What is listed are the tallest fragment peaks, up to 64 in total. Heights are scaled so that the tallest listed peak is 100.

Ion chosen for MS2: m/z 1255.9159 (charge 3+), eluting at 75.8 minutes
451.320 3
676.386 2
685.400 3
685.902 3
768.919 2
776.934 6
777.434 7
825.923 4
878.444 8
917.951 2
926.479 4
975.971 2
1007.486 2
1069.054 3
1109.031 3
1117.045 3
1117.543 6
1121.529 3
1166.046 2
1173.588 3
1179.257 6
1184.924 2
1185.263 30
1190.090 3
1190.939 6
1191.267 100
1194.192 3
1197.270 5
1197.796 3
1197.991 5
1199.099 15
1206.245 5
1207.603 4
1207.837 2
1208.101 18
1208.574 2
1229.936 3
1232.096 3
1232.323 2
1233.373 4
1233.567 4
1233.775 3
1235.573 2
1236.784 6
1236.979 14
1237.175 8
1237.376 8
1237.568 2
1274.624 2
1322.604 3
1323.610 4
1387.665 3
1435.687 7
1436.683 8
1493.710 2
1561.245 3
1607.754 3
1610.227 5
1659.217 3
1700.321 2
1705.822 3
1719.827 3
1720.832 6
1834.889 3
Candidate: [TMTpro]-EIESDENSNIGNINS[Phospho]DNS[Phospho]NEENK[TMTpro]K[TMTpro] [near certain, 99%]
Chemical formula: C129[13C]21H246N36[15N]6O65P2
Precursor mass error: +0.6 ppm
Matched intensity: 23%
Backbone bonds with an ion: 11 of 23
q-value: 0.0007
Organism: Plasmodium falciparum
Peak assignments:
451.320: y1
676.386: b3
685.400: y6++
685.902: y6++ isotope
776.934: y8-H3PO4++
777.434: y8-H3PO4++ isotope
825.923: y8++
878.444: b5
917.951: y10-H3PO4++
1007.486: b6
1117.045: y14-H3PO4++
1117.543: y14-H3PO4++ isotope
1121.529: b7
1173.588: y15-H3PO4++
1208.574: b8
1322.604: b9
1323.610: b9 isotope
1435.687: b10
1436.683: b10 isotope
1719.827: b13
1720.832: b13 isotope
1834.889: y10-H3PO4

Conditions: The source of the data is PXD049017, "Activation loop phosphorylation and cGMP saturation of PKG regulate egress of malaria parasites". Origin (species): Plasmodium falciparum 3D7. Experimental condition: strain: 3D7; material: schizonts; treatment: compound 2 for 2 h then washout for 15 min; extract: phosphopeptides (SMOAC TiO2 and Fe-NTA), high pH reversed-phase fraction; tmt mix: PKG-GFP control, pkg T695A and pkg T695E lines (rapamycin treated), 3 biological x 2 technical replicates; fraction: 4. Digestion of the proteins employed trypsin. Fragmentation was carried out by CID, with Orbitrap Eclipse as the instrument.